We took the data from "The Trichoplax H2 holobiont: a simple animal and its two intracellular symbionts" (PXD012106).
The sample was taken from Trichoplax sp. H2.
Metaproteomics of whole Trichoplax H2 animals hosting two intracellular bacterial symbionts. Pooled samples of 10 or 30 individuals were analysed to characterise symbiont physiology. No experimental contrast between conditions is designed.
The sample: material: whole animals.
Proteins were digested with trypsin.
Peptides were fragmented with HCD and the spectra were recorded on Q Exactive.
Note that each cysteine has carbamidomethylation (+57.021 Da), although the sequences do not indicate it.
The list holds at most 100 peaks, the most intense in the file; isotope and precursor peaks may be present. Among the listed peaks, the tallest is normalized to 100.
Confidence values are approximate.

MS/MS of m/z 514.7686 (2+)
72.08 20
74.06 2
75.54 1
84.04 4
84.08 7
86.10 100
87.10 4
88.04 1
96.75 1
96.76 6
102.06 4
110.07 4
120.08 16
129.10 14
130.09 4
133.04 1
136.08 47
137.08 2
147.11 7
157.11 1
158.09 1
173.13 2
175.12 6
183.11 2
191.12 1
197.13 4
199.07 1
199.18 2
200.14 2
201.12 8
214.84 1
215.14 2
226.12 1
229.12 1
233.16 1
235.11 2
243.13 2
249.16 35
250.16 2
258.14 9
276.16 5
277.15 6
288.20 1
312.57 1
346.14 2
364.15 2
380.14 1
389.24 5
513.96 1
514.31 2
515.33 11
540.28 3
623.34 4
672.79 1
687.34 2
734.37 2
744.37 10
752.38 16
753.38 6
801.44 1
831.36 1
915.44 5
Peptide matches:
#1 LYESFLEK (secure)
Elemental formula: C49H73N9O15 | Calculated monoisotopic mass: 1027.5226 Da | Precursor error: +0.0 ppm | Share of listed intensity explained: 75% | Protein: cAMP-dependent protein kinase regulatory subunit (TRIADDRAFT_37279, B3RMG4) | Observed mass: 1027.523 Da
Matched peaks:
L/I immonium	86.10
Y immonium	136.08
a2	249.16
y6	752.38
F immonium	120.08
y1-H2O	129.10
y2-H2O	258.14
K-NH3 immonium	84.08
y1	147.11
y6 iso1	753.38
b2	277.15
y7	915.44
y3	389.24
y2	276.16
y5	623.34
y1-NH3	130.09
E-H2O immonium	84.04
L/I immonium iso1	87.10
E immonium	102.06
ESF-H2O internal	346.14
a2 iso1	250.16
y6-H2O	734.37
LE-CO internal	215.14
ESF internal	364.15
LE internal	243.13
SF internal	235.11
Y immonium iso1	137.08
YES internal	380.14